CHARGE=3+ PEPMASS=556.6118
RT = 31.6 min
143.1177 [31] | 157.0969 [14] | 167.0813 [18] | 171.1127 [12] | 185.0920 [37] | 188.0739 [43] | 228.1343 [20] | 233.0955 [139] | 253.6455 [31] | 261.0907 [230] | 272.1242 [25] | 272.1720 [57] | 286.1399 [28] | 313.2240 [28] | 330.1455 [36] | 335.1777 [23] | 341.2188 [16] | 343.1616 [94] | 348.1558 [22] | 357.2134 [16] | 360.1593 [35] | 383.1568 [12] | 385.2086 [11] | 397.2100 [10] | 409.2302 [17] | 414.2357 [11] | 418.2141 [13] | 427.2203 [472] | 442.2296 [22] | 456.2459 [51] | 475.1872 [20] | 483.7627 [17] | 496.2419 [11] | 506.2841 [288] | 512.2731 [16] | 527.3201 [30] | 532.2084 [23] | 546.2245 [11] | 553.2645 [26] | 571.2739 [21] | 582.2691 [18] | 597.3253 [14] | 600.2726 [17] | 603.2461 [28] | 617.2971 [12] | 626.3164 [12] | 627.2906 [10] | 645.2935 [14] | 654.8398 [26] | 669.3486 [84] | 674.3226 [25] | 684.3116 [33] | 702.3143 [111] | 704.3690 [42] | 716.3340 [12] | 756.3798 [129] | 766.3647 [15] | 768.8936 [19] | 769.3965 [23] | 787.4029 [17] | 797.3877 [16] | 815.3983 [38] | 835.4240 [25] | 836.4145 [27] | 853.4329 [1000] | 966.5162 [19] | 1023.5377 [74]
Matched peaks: 272.1720 [y2+]; 409.2302 [y3+]; 506.2841 [y4+]; 253.6455 [y4++]; 669.3486 [y5+]; 335.1777 [y5++]; 756.3798 [y6+]; 853.4329 [y7+]; 427.2203 [y7++]; 966.5162 [y8+]; 483.7627 [y8++]; 1023.5377 [y9+]; 512.2731 [y9++]; 597.3253 [y11++]; 654.8398 [y12++]; 704.3690 [y13++]; 768.8936 [y14++]; 261.0907 [b2+]; 360.1593 [b3+]; 475.1872 [b4+]; 532.2084 [b5+]; 645.2935 [b6+]; 702.3143 [b7+]; 815.3983 [b8+]; 835.4240 [y7-H2O+]; 418.2141 [y7-H2O++]; 797.3877 [b8-H2O+]; 233.0955 [a2+]; 617.2971 [a6+]; 674.3226 [a7+]; 787.4029 [a8+]; 143.1177 [internal GL-CO]; 157.0969 [internal PS-CO]; 167.0813 [internal PS-H2O]; 171.1127 [internal GL]; 185.0920 [internal PS]; 228.1343 [internal GLG]; 272.1242 [internal VDG]; 286.1399 [internal DGL]; 330.1455 [internal PSY-H2O]; 341.2188 [internal GLGI]; 343.1616 [internal DGLG]; 348.1558 [internal PSY]; 385.2086 [internal VDGL]; 582.2691 [internal PSYPH]; 769.3965 [y14++ isotope]
Best candidate: MEVDGLGIPSYPHPR
Confidence: almost certain, 99%
Precursor error: -0.1 ppm | Explained intensity: 89% | Protein match: Pyruvate dehydrogenase E1 component (aceE, A0A0D8FY29) | Organism: Ferrimicrobium acidiphilum | Observed mass: 1666.814 Da | Order not shown by the fragments: P14-R15

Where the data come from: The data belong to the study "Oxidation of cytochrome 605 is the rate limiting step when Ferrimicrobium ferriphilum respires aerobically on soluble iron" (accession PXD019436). Derived from Ferrimicrobium acidiphilum DSM 19497. Sample details: run type: fraction series; strain: DSM 19497; material: cells; fraction: basic reverse phase fraction 10. Digested with trypsin. Note that the data were acquired on Orbitrap Fusion with HCD fragmentation.